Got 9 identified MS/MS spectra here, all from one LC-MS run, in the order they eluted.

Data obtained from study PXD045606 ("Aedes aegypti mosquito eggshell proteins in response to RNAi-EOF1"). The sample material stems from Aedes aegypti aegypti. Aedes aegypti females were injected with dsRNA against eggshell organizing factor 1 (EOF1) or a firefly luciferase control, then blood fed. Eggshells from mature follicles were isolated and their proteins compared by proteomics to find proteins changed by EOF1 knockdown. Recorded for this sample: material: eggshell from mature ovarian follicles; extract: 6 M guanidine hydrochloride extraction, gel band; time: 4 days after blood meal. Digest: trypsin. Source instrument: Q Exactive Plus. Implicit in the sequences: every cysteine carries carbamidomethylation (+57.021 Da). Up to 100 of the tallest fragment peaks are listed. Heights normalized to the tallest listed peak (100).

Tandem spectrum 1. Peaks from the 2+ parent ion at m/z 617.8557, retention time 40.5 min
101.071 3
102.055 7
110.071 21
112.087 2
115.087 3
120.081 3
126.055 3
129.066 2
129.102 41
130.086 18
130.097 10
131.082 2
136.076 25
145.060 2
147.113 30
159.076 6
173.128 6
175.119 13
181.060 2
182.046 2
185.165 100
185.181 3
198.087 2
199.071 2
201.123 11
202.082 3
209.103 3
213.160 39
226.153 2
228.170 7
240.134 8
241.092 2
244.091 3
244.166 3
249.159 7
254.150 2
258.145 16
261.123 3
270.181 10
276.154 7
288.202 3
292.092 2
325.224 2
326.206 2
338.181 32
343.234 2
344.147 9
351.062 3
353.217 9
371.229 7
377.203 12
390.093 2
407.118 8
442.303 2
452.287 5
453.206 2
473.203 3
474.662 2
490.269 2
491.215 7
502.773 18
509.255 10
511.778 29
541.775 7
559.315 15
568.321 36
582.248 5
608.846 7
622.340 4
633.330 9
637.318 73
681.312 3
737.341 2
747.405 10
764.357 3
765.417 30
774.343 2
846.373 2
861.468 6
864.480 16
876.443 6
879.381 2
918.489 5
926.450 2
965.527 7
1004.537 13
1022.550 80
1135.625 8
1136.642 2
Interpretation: VLGTVKPYTEK (almost certain, 99%)
Elemental formula: C57H95N13O17
Matched intensity: 74%
Neutral mass: 1233.697 Da
Peak assignments:
ion	m/z
a2	185.165
y9	1022.550
y5	637.318
y1-H2O	129.102
b2	213.160
y10²⁺	568.321
y1	147.113
y6	765.417
y9²⁺	511.778
immonium Y	136.076
y1-NH3	130.086
y9-H2O²⁺	502.773
y7	864.480
y2-H2O	258.145
y10-H2O²⁺	559.315
y9-H2O	1004.537
y3	377.203
int(TV)	201.123
b3	270.181
y6-H2O	747.405
b4-H2O	353.217
y10	1135.625
y8	965.527
int(PYTE)	491.215
int(VK)	228.170
precursor-H2O²⁺	608.846
y2	276.154
immonium E	102.055
b4	371.229
int(TV-CO)	173.128
int(GT)	159.076
b5-H2O	452.287
int(PY)	261.123
int(VKP)	325.224
a4	343.234
int(GT-CO)	131.082
int(KP)	226.153

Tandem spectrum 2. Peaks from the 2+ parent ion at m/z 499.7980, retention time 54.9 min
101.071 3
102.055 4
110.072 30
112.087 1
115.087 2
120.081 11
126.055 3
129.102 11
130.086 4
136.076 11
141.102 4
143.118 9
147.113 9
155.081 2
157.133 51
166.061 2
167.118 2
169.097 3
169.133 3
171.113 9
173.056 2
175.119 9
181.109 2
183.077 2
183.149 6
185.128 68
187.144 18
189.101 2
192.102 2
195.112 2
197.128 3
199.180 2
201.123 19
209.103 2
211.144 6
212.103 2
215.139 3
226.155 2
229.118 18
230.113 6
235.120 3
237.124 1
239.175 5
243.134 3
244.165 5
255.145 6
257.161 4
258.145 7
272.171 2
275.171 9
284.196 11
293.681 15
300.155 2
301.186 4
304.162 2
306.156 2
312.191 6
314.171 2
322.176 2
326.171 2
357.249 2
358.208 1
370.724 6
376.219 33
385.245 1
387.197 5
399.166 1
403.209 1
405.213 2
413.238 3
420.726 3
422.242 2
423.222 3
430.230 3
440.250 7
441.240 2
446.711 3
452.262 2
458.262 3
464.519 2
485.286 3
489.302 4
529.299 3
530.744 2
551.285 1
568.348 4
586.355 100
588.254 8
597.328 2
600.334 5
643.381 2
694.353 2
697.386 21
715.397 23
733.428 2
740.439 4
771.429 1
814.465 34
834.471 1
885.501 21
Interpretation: LAVEPITQK (almost certain, 99%)
Elemental formula: C45H79N11O14
Matched intensity: 73%
Neutral mass: 997.581 Da
Peak assignments:
ion	m/z
y5	586.355
b2	185.128
a2	157.133
y7	814.465
y3	376.219
y6	715.397
y6-H2O	697.386
y8	885.501
int(VE-CO)	201.123
int(VE)	229.118
int(IT-CO)	187.144
y5²⁺	293.681
b3	284.196
y1-H2O	129.102
int(AV-CO)	143.118
y1	147.113
y2	275.171
int(AV)	171.113
int(PITQ)	440.250
y2-NH3	258.145
int(PIT)	312.191
int(TQ)	230.113
int(PI)	211.144
int(PI-CO)	183.149
y5-H2O	568.348
y1-NH3	130.086
y4	489.302
y2-H2O	257.161
immonium E	102.055
int(IT)	215.139
immonium Q	101.071
int(IT-H2O)	197.128
b4	413.238
int(AVE)	300.155
int(VEP)	326.171
b2-H2O	167.118
int(TQ-H2O)	212.103
a4	385.245
y3-H2O	358.208
b8-H2O	834.471

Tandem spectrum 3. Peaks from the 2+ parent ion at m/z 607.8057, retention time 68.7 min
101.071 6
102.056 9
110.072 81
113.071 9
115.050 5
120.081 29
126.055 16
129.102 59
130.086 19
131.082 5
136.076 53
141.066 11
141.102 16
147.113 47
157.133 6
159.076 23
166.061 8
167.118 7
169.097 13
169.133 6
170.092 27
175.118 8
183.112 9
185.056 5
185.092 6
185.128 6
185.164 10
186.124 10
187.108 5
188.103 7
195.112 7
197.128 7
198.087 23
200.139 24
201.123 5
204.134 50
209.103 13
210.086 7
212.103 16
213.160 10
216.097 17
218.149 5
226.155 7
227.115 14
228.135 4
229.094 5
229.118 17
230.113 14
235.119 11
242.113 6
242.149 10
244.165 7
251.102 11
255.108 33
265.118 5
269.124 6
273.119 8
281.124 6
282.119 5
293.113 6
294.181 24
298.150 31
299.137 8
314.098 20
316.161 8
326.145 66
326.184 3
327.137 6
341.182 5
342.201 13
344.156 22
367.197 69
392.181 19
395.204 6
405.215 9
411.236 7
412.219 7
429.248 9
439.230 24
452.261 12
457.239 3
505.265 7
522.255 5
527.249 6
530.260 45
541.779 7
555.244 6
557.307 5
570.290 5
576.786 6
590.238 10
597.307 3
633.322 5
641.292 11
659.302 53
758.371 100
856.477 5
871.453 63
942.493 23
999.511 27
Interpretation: GGTGAIVEYYGK (almost certain, 99%)
Elemental formula: C55H83N13O18
Matched intensity: 65%
Neutral mass: 1213.597 Da
Peak assignments:
ion	m/z
y6	758.371
y3	367.197
b5-H2O	326.145
y7	871.453
y1-H2O	129.102
immonium Y	136.076
y5	659.302
y2	204.134
y1	147.113
y4	530.260
b4-H2O	255.108
y9	999.511
b6-H2O	439.230
int(GT)	159.076
y8	942.493
b3-H2O	198.087
b5	344.156
y1-NH3	130.086
int(VEY)	392.181
b3	216.097
int(VE)	229.118
int(TGA-H2O)	212.103
int(TGA)	230.113
int(IVE)	342.201
y5-H2O	641.292
int(GT-H2O)	141.066
int(IV)	213.160
y2-H2O	186.124
int(IV-CO)	185.164
int(GAI)	242.149
immonium E	102.056
a6	429.248
b4	273.119
a5	316.161
y10-H2O²⁺	541.779
int(IVEY)	505.265
a3	188.103
int(AI)	185.128
int(AI-CO)	157.133
int(VEYY)	555.244
int(EY)	293.113
y11-H2O²⁺	570.290
int(EY-CO)	265.118
int(GT-CO)	131.082
int(VE-CO)	201.123
b2	115.050
y2-NH3	187.108
b6	457.239

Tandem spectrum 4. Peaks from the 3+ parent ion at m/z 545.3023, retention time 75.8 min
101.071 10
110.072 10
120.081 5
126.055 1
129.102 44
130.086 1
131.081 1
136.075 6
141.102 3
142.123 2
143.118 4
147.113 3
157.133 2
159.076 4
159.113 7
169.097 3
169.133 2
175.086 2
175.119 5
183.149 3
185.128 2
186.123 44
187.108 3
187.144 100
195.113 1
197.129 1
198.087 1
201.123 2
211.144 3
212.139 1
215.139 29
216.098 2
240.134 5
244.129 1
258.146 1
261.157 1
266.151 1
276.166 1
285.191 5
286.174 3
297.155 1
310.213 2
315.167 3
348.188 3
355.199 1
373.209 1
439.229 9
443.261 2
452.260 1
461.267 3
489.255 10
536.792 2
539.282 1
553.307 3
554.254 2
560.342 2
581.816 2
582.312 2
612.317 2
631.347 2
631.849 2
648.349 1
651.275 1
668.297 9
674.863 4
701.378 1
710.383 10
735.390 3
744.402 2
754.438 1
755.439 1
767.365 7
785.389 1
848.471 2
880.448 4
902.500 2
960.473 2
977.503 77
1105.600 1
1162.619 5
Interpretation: TLASVGKPLVNDYTR (almost certain, 99%)
Elemental formula: C72H120N20O23
Matched intensity: 76%
Neutral mass: 1632.885 Da
Peak assignments:
ion	m/z
a2	187.144
y8	977.503
int(GK)	186.123
b2	215.139
y13²⁺	710.383
y8²⁺	489.255
y5	668.297
y3	439.229
y6	767.365
int(SV-CO)	159.113
immonium Y	136.075
y10	1162.619
int(ASV-H2O)	240.134
int(VGK)	285.191
y1	175.119
y7	880.448
y12²⁺	674.863
int(AS)	159.076
int(PL)	211.144
int(SV-H2O)	169.097
int(ASVG)	315.167
int(PL-CO)	183.149
b3	286.174
y9²⁺	553.307
int(SV)	187.108
y10²⁺ M+1	582.312
y10²⁺	581.816
y8-NH3	960.473
int(LA-CO)	157.133
y4	554.254
int(LA)	185.128
y11²⁺ M+1	631.849
y11²⁺	631.347
int(PLV)	310.213
int(PLVND)	539.282
b4-H2O	355.199
y13-H2O²⁺	701.378
b2-H2O	197.129
y9	1105.600
y5-NH3	651.275
y2	276.166
b4	373.209
b8	754.438
int(SVG)	244.129
int(ASV)	258.146
int(AS-CO)	131.081

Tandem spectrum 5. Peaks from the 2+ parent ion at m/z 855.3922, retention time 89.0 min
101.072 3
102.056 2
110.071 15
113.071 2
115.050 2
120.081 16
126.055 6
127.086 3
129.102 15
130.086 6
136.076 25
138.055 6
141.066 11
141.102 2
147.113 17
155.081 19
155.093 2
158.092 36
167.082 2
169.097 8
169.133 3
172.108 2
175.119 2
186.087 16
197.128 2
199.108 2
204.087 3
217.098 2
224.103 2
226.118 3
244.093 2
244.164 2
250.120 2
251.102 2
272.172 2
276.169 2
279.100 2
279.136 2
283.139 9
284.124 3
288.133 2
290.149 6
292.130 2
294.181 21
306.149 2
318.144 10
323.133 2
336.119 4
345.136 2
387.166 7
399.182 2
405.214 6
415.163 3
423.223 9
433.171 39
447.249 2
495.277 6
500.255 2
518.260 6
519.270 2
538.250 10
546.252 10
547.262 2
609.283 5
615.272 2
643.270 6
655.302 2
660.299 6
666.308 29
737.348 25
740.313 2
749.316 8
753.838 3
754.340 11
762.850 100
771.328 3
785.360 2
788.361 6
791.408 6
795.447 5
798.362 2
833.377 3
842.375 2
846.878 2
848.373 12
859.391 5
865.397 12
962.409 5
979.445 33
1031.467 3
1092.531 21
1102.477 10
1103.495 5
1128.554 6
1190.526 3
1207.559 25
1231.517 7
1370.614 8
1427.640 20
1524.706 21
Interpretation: NAPGYDLNQAGADEFK (almost certain, 99%)
Elemental formula: C74H108N20O27
Matched intensity: 76%
Neutral mass: 1708.770 Da
Peak assignments:
ion	m/z
y14²⁺	762.850
int(PGYD)	433.171
a2	158.092
y9	979.445
y6	666.308
immonium Y	136.076
y11	1207.559
y7	737.348
y10	1092.531
y14	1524.706
y2	294.181
y13	1427.640
int(PG)	155.081
y1	147.113
immonium F	120.081
b2	186.087
y1-H2O	129.102
y8-NH3	848.373
y8	865.397
y14-NH3²⁺	754.340
int(PGY)	318.144
int(PGYDL)	546.252
y4	538.250
y3	423.223
b3	283.139
int(AP)	169.097
y12	1370.614
y1-NH3	130.086
y3-H2O	405.214
int(PGYDLN)	660.299
y5	609.283
y9-NH3	962.409
int(GYD)	336.119
y14-H2O²⁺	753.838
y11-NH3	1190.526
int(PG-CO)	127.086
immonium Q	101.072
int(APG)	226.118
y2-H2O	276.169
y15²⁺	798.362
int(AP-CO)	141.102
b4-NH3	323.133
precursor-NH3²⁺	846.878
immonium E	102.056
int(GAD)	244.093
int(YD)	279.100
int(YD-CO)	251.102

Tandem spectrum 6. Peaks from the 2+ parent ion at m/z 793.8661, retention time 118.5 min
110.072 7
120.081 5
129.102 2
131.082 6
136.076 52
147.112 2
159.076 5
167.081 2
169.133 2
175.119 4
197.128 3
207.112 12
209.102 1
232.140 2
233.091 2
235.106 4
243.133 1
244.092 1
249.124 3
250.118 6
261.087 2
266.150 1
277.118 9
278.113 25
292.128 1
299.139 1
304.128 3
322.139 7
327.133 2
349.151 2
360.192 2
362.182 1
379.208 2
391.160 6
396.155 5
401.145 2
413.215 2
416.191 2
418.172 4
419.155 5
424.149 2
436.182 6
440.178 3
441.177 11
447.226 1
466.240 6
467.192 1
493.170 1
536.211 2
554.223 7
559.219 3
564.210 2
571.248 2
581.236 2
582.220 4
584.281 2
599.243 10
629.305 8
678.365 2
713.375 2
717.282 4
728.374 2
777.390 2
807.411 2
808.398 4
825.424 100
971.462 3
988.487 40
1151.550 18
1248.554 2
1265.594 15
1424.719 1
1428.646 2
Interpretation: SAYNYYPVYSFGR (almost certain, 99%)
Elemental formula: C76H99N17O21
Matched intensity: 82%
Neutral mass: 1585.718 Da
Peak assignments:
ion	m/z
y7	825.424
immonium Y	136.076
y8	988.487
int(YN)	278.113
y9	1151.550
y10	1265.594
int(AY-CO)	207.112
int(YNY)	441.177
b5	599.243
y5	629.305
b3	322.139
b4	436.182
int(YN-CO)	250.118
y4	466.240
a2	131.082
b4-NH3	419.155
immonium F	120.081
b2	159.076
y7-NH3	808.398
int(AY)	235.106
y1	175.119
b5-NH3	582.220
b4-H2O	418.172
b3-H2O	304.128
int(PV)	197.128
y8-NH3	971.462
b5-H2O	581.236
int(PV-CO)	169.133
y3	379.208
y11	1428.646
a5	571.248
y2	232.140
y7²⁺	413.215
y6	728.374
int(YPV)	360.192
y7-H2O	807.411
int(YY)	327.133
int(AYN)	349.151
int(YY-CO)	299.139
y3-NH3	362.182
int(SFG)	292.128
int(PVYS)	447.226

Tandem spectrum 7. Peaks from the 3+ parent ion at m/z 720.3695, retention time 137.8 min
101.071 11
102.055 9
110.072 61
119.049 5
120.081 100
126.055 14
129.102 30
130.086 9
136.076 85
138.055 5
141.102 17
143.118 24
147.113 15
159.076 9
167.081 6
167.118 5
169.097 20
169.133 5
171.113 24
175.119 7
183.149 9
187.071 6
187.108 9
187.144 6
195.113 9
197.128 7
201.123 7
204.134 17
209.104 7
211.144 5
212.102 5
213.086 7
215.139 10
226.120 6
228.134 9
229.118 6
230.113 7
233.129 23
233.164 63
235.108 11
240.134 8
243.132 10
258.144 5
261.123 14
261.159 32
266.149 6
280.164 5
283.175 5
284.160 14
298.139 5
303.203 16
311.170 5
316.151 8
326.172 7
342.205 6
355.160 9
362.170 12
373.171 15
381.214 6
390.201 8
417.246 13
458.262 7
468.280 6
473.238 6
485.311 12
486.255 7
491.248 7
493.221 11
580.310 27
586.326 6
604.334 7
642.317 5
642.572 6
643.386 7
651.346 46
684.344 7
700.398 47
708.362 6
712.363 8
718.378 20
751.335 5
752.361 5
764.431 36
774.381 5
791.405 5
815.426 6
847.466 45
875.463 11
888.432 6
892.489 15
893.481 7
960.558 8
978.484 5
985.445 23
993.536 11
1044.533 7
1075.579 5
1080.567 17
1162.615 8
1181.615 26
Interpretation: FLETLNPYTSTQLAYNGVK (almost certain, 98%)
Elemental formula: C99H151N23O31
Matched intensity: 54%
Neutral mass: 2158.087 Da
Peak assignments:
ion	m/z
immonium F	120.081
immonium Y	136.076
a2	233.164
y6	651.346
y7	764.431
b2	261.159
y1-H2O	129.102
y5	580.310
y11	1181.615
int(PY-CO)	233.129
b6	718.378
y10	1080.567
y3	303.203
y8	892.489
y1	147.113
int(PY)	261.123
y4	417.246
int(PYT)	362.170
y8-NH3	875.463
immonium Q	101.071
y9	993.536
int(AY)	235.108
int(TL)	215.139
int(LE)	243.132
y1-NH3	130.086
int(LN)	228.134
immonium E	102.055
b3	390.201
y13-H2O²⁺	712.363
b4	491.248
b5	604.334
int(TL-H2O)	197.128
int(TQ)	230.113
b4-H2O	473.238
b7	815.426
int(TL-CO)	187.144
b5-H2O	586.326
int(NP)	212.102
b8	978.484

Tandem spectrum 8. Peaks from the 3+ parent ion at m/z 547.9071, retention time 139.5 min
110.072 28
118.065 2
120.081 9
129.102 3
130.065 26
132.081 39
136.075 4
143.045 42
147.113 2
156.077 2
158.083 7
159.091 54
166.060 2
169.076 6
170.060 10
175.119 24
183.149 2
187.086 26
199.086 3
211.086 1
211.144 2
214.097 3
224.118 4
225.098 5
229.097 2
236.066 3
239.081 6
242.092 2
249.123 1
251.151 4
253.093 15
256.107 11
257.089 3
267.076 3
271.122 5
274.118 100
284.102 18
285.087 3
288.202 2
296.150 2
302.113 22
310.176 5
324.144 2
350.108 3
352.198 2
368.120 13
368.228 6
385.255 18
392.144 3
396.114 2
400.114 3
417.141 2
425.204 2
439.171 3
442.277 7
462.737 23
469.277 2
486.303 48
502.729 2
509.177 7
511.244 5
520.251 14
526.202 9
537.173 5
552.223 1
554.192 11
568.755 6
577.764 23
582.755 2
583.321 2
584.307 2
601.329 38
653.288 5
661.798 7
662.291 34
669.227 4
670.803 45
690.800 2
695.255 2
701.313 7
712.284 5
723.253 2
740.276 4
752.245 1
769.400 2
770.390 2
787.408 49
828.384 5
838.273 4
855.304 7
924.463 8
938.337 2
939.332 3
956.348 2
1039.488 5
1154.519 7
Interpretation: DWWDDHWDTPLR (almost certain, 98%)
Elemental formula: C76H96N20O22
Matched intensity: 65%
Neutral mass: 1640.699 Da
Peak assignments:
ion	m/z
a2	274.118
immonium W	159.091
y6	787.408
y4	486.303
y10²⁺	670.803
y5	601.329
y10-NH3²⁺	662.291
immonium H	110.072
y1	175.119
y7²⁺	462.737
y9²⁺	577.764
b2	302.113
b2-H2O	284.102
y3	385.255
int(DH)	253.093
y8²⁺	520.251
int(DDH)	368.120
y7	924.463
y9	1154.519
y10-H2O²⁺	661.798
b6	855.304
y3-NH3	368.228
y9-H2O²⁺	568.755
y8	1039.488
int(DH-CO)	225.098
y8-H2O²⁺	511.244
int(DHW)	439.171
y2	288.202
int(HW)	324.144
int(HW-CO)	296.150
int(PL-CO)	183.149
y4-NH3	469.277
int(PL)	211.144
y5-H2O	583.321
y5-NH3	584.307
int(WDD)	417.141
y6-H2O	769.400
Likely interfering peptide: LHTFVDDLFEDYK [z=3] - y1 147.113, b2 251.151, y2 310.176, b3 352.198, y3 425.204, y5 701.313, b7 828.384

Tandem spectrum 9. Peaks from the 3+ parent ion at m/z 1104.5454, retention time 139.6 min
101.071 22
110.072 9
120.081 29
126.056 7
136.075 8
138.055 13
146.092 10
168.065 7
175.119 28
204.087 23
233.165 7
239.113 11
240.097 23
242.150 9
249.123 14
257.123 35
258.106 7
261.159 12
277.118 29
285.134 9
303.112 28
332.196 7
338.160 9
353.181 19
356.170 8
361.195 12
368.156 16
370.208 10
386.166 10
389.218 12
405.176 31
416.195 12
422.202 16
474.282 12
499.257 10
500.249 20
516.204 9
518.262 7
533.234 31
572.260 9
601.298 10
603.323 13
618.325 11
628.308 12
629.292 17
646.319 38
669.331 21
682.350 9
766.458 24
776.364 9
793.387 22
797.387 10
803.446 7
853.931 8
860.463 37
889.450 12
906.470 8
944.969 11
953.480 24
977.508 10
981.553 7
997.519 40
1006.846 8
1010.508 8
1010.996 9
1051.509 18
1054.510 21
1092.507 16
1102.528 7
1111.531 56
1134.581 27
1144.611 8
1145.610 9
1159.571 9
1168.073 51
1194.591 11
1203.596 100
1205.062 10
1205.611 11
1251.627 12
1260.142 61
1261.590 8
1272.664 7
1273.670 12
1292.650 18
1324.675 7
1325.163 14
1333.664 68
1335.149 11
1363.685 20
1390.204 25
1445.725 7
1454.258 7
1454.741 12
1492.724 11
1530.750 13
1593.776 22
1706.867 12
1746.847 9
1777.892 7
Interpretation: FEQQLFIAINSDQALTEASAHHGSIEIWR (highly likely, 90%)
Elemental formula: C148H223N41O46
Matched intensity: 75%
Neutral mass: 3310.614 Da
Peak assignments:
ion	m/z
y22²⁺	1203.596
y24²⁺	1333.664
y23²⁺	1260.142
y20²⁺	1111.531
y21²⁺	1168.073
y8	997.519
b5	646.319
y7	860.463
int(QQ)	257.123
b3	405.176
b4	533.234
immonium F	120.081
b2	277.118
y1	175.119
y9	1134.581
y25²⁺	1390.204
y17²⁺	953.480
int(EQ-H2O)	240.097
y14	1593.776
immonium Q	101.071
b6	793.387
y19²⁺	1054.510
y12	1363.685
y11	1292.650
b5-NH3	629.292
int(EQQ-H2O)	368.156
a2	249.123
y24-NH3²⁺	1325.163
y4	603.323
y2	361.195
b5-H2O	628.308
int(QLF)	389.218
y3	474.282
y15	1706.867
y16²⁺	889.450
int(LF)	261.159
y23-NH3²⁺	1251.627
b11-H2O	1273.670
a5	618.325
y10	1205.611
y13	1492.724
y17-NH3²⁺	944.969
y22-H2O²⁺	1194.591
int(EQQ)	386.166
int(QQL)	370.208
y8²⁺	499.257
b8	977.508
y14²⁺	797.387
y21-NH3²⁺	1159.571
y12²⁺	682.350
int(QL)	242.150
y18²⁺	1010.996
immonium H	110.072
b6-NH3	776.364
b4-NH3	516.204
y15²⁺	853.931
b7	906.470
y6	803.446
int(FIA)	332.196
int(EQ)	258.106
int(LF-CO)	233.165
y24-H2O²⁺	1324.675
y16	1777.892
y20-H2O²⁺	1102.528
y26-NH3²⁺	1445.725